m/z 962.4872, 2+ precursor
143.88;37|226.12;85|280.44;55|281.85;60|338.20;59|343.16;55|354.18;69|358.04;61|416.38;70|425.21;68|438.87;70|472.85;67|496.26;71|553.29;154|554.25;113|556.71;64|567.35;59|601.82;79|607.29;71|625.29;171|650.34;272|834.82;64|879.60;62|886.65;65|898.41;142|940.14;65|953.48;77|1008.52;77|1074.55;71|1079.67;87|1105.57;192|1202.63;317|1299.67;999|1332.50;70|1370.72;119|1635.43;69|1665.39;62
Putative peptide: AEAGPQAPPPPGTPSRHEK - fairly high
Chemical formula: C83H130N26O27
Theoretical neutral mass: 1922.9599 Da
Precursor error: -0.0 ppm
Share of listed intensity explained: 67%
Observed mass: 1922.960 Da
Assigned peaks:
1299.67: y12
1202.63: y11
650.34: y12++
1105.57: y10
625.29: b7
553.29: y10++
1370.72: y13
554.25: b6
226.12: int(PQ)
601.82: y11++
953.48: parent-H2O++
1008.52: y9
607.29: b7-H2O
496.26: y9-NH3++
354.18: int(AGPQ)
343.16: int(GTPS)

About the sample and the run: Recorded for this sample: run type: standard. The spectra were recorded with HCD fragmentation. The sample consists of synthetic peptides.